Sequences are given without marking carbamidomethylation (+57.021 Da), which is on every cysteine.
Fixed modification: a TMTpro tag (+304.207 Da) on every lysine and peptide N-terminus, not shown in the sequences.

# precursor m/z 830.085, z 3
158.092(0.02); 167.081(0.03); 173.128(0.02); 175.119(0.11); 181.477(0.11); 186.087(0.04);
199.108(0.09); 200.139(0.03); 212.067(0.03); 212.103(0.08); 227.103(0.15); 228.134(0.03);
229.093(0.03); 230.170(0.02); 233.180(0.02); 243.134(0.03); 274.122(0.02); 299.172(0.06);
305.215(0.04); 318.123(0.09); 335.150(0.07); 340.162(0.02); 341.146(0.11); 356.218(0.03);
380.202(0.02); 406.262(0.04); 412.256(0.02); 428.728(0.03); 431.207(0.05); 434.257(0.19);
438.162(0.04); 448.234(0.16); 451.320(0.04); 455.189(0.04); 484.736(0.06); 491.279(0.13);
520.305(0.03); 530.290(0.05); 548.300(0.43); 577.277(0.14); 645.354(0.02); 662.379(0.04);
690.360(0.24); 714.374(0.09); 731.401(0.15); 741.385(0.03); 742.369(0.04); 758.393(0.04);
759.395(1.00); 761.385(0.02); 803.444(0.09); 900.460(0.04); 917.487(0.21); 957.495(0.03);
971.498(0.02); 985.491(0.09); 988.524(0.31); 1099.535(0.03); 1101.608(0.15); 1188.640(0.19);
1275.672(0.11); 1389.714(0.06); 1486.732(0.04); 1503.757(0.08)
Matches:
1) EGGPNPENNSSLANILELCR - 99%
Modified residues: only the fixed ones | Chemical formula: C97[13C]7H171N29[15N]2O37S | Monoisotopic mass: 2487.2348 Da | Backbone bonds with an ion: 18 of 19 | Stretches of unproven order: P6-E7
Fragment annotation: 759.395 [b5]; 548.300 [b3]; 988.524 [y8]; 690.360 [y5]; 917.487 [y7]; 1188.640 [y10]; 434.257 [b1]; 448.234 [y3]; 731.401 [a5]; 227.103 [int PE]; 1101.608 [y9]; 577.277 [y4]; 491.279 [b2]; 175.119 [y1]; 1275.672 [y11]; 341.146 [int NPE]; 803.444 [y6]; 318.123 [y2-NH3]; 985.491 [b7]; 199.108 [int PE-CO]; 1503.757 [y13]; 212.103 [int PN]; 335.150 [y2]; 1389.714 [y12]; 299.172 [int LAN]; 530.290 [b3-H2O]; 431.207 [y3-NH3]; 305.215 [whole tag]; 1486.732 [y13-NH3]; 900.460 [y7-NH3]; 455.189 [int NPEN]; 742.369 [b5-NH3]; 186.087 [int AN]; 406.262 [a1]; 1099.535 [b8]; 520.305 [a3]; 229.093 [int NN]; 200.139 [int NI-CO]; 957.495 [a7]; 356.218 [int ILE]; 243.134 [int LE]; 228.134 [int NI]; 741.385 [b5-H2O]; 158.092 [y1-NH3]; 645.354 [b4]; 971.498 [y8-NH3]; 412.256 [int LANI]; 274.122 [int LC]

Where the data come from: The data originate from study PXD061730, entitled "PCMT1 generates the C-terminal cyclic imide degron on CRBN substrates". Organisms in this study: Homo sapiens and Mus musculus. Sample conditions: run type: fraction series; material: hippocampus; tmt channels: wild type and Crbn knockout mice (4 each); fraction: 4. Peptides were generated by digestion with trypsin. The spectra come from Orbitrap Eclipse, and fragmentation was by HCD.